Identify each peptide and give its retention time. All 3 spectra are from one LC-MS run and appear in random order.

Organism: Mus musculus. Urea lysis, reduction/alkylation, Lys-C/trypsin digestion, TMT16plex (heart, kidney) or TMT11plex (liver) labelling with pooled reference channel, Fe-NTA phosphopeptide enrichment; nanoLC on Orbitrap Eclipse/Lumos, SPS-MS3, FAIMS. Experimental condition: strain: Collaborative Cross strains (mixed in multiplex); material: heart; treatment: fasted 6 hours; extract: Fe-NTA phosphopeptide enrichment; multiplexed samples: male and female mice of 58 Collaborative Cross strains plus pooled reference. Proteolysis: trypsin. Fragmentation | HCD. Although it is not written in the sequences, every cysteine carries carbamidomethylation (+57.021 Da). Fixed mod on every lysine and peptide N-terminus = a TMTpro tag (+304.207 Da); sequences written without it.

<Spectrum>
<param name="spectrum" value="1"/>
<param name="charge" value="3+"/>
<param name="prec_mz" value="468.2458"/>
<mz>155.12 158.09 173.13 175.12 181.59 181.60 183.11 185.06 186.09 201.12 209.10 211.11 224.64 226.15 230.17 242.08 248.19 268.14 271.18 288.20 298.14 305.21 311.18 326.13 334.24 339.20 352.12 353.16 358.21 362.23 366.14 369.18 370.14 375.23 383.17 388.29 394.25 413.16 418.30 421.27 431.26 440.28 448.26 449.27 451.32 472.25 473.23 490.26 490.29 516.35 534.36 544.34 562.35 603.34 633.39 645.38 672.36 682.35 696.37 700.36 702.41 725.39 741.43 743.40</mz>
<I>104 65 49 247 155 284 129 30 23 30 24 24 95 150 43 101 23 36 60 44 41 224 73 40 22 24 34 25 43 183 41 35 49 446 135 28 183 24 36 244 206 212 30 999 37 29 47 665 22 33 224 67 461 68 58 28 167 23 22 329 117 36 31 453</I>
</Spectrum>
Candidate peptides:
  GSLAS[Phospho]LDSLR 0.99
Ions assigned:
ion	m/z
y1-NH3	158.09
SL-CO internal	173.13
y1	175.12
SL-H2O internal	183.11
SL internal	201.12
y2-NH3	271.18
y2	288.20
whole tag	305.21
a1	334.24
LAS[Phospho] internal	352.12
y3-NH3	358.21
b1	362.23
y3	375.23
a2	421.27
b2-H2O	431.26
b2	449.27
y4-H2O	472.25
y4-NH3	473.23
y4	490.26
a3	534.36
b3-H2O	544.34
b3	562.35
y5	603.34
b4	633.39
y6-H3PO4	672.36
b5-H3PO4	702.41
y7-H3PO4	743.40
Recorded at 73.8 min

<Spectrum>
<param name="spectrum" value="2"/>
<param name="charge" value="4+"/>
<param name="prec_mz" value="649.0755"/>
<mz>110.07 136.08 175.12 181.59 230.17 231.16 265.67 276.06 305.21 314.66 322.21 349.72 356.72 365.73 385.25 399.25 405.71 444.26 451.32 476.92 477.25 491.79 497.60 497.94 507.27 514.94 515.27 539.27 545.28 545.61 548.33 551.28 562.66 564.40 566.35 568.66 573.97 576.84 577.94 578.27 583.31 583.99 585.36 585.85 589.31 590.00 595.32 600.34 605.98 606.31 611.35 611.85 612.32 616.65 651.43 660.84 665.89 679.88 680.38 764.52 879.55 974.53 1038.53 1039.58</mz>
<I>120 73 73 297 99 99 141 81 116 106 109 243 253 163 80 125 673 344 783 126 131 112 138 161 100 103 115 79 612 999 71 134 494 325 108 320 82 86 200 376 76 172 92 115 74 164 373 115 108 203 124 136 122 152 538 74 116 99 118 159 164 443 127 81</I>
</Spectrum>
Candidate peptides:
  RAPS[Phospho]VANIGS[Phospho]HCDLSLK 0.99
Ions assigned:
ion	m/z
immonium H	110.07
b1++	231.16
whole tag	305.21
b4-H3PO4++	349.72
b5-H3PO4++	399.25
y1	451.32
b7-H3PO4++	491.79
b8-H3PO4++	548.33
y2	564.40
b9-H3PO4++	576.84
y3	651.43
y4	764.52
y5	879.55
y6	1039.58
Recorded at 73.9 min

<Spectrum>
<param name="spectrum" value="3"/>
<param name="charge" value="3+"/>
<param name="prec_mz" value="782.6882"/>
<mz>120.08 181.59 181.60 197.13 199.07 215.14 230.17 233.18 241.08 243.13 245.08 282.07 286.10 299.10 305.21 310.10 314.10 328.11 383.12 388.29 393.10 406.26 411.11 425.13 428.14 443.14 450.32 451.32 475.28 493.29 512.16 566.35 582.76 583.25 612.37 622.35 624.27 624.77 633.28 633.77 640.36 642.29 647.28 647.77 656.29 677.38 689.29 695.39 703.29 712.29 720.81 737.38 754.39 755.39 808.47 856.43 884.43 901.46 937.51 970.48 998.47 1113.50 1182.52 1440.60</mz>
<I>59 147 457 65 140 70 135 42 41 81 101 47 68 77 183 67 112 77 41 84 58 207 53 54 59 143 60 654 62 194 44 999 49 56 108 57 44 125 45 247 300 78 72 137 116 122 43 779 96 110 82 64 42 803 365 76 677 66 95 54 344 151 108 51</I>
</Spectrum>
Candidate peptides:
  TSFDENDS[Phospho]EELEDK 0.99
Ions assigned:
ion	m/z
immonium F	120.08
EL-CO internal	215.14
EL internal	243.13
DE internal	245.08
whole tag	305.21
b1	406.26
y1	451.32
b2-H2O	475.28
b2	493.29
y2	566.35
a3	612.37
b3-H2O	622.35
b3	640.36
y3-H2O	677.38
y3	695.39
b4-H2O	737.38
b4	755.39
y4	808.47
a5	856.43
b5	884.43
y5	937.51
a6	970.48
b6	998.47
b7	1113.50
b8-H3PO4	1182.52
b10-H3PO4	1440.60
Recorded at 56.8 min